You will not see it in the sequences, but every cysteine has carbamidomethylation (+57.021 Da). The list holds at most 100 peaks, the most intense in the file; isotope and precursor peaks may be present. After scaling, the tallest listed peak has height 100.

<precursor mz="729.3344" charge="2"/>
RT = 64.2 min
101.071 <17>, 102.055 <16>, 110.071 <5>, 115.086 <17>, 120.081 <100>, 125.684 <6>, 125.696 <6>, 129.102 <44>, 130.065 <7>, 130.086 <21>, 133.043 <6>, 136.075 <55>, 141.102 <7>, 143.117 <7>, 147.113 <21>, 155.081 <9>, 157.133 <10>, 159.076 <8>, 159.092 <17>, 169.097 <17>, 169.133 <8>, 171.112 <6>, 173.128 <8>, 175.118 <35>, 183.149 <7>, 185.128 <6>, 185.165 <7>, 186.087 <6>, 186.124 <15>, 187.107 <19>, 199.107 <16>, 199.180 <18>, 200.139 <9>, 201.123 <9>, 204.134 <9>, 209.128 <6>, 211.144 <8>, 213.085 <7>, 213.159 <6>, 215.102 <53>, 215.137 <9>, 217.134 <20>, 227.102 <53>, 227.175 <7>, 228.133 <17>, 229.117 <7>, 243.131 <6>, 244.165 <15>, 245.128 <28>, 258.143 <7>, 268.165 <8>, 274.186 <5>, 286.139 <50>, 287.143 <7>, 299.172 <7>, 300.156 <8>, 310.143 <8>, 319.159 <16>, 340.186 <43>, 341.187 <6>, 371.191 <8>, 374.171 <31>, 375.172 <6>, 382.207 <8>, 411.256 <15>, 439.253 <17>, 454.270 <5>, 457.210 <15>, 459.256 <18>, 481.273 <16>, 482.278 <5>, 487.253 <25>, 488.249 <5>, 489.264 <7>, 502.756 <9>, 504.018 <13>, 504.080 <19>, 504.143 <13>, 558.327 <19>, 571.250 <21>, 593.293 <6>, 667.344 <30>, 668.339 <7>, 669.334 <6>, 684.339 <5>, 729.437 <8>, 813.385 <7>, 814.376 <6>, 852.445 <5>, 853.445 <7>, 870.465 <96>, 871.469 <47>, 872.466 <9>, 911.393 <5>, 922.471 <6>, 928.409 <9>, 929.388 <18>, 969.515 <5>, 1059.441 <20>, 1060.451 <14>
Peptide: VDALMDEINFM[+31.9898]K (0.90)
PTMs: dioxidation on M11
Chemical formula: C62H100N14O22S2
Calculated mass: 1456.6578 Da
Precursor mass error: -2.4 ppm
Bond coverage: 10 of 11
Order not fixed by the main ion series: V1-D2
Assigned peaks: 102.06 is imm E | 120.08 is imm F | 129.10 is y1-H2O+ | 130.09 is y1-NH3+ | 147.11 is y1+ | 187.11 is a2+ | 215.10 is b2+ | 258.14 is a3+ | 286.14 is b3+ | 287.14 is b3+ isotope | 300.16 is int(DAL) | 310.14 is y2+ | 457.21 is y3+ | 571.25 is y4+ | 684.34 is y5+ | 813.39 is y6+ | 911.39 is y7-NH3+ | 928.41 is y7+ | 1059.44 is y8+ | 1060.45 is y8+ isotope

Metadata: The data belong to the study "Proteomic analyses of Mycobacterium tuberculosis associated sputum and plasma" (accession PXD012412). Species listed for the study: Mycobacterium tuberculosis and Homo sapiens. Sample details: extract: FASP tryptic digest. The proteins had been digested by trypsin. The peptide ions were fragmented by HCD; the mass spectrometer was Q Exactive.